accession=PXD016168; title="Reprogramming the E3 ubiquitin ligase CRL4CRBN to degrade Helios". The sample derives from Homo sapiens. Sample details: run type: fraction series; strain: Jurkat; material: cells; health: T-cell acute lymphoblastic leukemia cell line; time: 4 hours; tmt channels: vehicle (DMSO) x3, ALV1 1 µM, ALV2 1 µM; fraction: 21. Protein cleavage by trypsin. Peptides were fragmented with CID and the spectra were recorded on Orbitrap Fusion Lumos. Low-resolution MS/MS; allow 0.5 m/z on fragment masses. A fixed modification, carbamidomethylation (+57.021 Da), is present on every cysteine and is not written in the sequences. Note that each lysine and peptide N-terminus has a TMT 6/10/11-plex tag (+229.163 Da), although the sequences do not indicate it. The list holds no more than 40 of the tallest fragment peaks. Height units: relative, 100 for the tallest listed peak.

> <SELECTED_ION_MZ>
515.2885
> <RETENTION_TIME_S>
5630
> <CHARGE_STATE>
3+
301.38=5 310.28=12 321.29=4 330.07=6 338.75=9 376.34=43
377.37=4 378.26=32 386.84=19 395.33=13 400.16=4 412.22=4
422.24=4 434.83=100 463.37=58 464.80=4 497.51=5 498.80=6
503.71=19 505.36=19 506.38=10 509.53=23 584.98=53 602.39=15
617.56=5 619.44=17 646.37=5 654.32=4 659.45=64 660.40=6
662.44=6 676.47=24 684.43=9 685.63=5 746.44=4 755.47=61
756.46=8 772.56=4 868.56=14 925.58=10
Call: SGYFALGNEK
How sure: 99%
Chemical formula: C65[13C]8H112N14[15N]2O20
Calculated monoisotopic mass: 1542.8448 Da
Mass error: -0.7 ppm
Explained intensity: 83%
Bond coverage: 6 of 9
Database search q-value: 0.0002
Fragment ions:
ion	m/z
y(1)	376.34
y(2)	505.36
y(3)	619.44
y(3)(2+)	310.28
y(4)	676.47
y(4)(2+)	338.75
y(5)(2+)	395.33
b(4)	684.43
b(5)	755.47
b(5)(2+)	378.26
b(6)	868.56
b(6)(2+)	434.83
b(7)	925.58
b(7)(2+)	463.37
b(9)(2+)	584.98
y(3)-17	602.39
y(4)-17	659.45
y(5)-17	772.56
precursor-18(3+)	509.53
y(1) iso1	377.37
y(4)-17 iso1	660.40
b(5) iso1	756.46